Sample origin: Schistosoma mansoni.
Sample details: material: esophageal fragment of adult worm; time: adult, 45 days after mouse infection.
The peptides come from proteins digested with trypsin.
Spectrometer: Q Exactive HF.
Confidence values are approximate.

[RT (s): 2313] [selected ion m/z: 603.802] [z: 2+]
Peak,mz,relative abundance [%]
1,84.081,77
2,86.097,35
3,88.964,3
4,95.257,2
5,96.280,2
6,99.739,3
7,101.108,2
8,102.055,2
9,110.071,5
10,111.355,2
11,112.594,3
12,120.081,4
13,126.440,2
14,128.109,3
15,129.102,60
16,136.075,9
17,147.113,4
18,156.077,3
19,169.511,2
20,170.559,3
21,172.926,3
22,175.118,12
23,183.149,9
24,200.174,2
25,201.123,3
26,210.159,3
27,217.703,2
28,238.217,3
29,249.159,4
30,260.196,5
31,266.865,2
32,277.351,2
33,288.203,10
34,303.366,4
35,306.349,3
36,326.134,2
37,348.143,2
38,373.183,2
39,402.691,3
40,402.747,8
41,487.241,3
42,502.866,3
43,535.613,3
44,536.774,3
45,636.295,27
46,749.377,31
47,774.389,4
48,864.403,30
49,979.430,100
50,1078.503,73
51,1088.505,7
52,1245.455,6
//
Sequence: KVDDLAC(+57.02)VMR
Match confidence: 99%
PTMs: carbamidomethylation on C7
Molecular formula: C49H87N15O16S2
Matched intensity: 65%
Bonds covered: 6 of 9
Protein's organism: Schistosoma mansoni
Precursor neutral mass: 1205.589 Da
Order taken from the database: A6-M9
What each peak is:
m/z 84.081: imm(K-NH3)
m/z 86.097: imm(L/I)
m/z 101.108: a1
m/z 175.118: y1
m/z 200.174: a2
m/z 210.159: b2-H2O
m/z 636.295: y5
m/z 749.377: y6
m/z 864.403: y7
m/z 979.430: y8
m/z 1078.503: y9